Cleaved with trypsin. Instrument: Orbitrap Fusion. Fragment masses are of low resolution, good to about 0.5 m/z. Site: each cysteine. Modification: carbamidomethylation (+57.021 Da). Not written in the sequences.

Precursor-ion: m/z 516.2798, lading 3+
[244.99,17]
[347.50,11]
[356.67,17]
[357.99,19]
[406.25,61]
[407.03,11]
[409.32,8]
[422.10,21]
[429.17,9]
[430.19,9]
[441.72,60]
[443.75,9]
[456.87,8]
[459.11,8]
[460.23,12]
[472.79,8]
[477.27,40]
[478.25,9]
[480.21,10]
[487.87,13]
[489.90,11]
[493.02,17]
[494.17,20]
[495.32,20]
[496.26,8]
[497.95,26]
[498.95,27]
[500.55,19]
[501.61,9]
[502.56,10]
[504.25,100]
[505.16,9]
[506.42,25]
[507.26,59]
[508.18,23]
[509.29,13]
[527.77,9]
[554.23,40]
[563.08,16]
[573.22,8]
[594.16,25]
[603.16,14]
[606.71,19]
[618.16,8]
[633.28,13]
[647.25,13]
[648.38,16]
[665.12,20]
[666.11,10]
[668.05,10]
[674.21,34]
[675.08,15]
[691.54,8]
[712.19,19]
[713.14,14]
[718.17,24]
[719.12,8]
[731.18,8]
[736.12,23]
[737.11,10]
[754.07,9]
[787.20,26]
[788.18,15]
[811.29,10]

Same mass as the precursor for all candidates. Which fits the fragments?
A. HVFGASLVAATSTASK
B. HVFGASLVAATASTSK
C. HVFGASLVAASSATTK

Candidate B, HVFGASLVAATASTSK. Matched b and y ions per candidate: 12 for A, 15 for B and 11 for C.

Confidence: 99%
Marked peaks: [(356.67, "b7^2+"), (406.25, "b8^2+"), (422.10, "y4"), (441.72, "b9^2+"), (477.27, "b10^2+"), (493.02, "y5"), (527.77, "b11^2+"), (554.23, "y12^2+ or b12-H2O^2+"), (563.08, "b12^2+"), (594.16, "y6"), (606.71, "b13^2+"), (665.12, "y7"), (666.11, "y7 M+1"), (712.19, "b7"), (736.12, "y8"), (737.11, "y8 M+1"), (811.29, "b8")]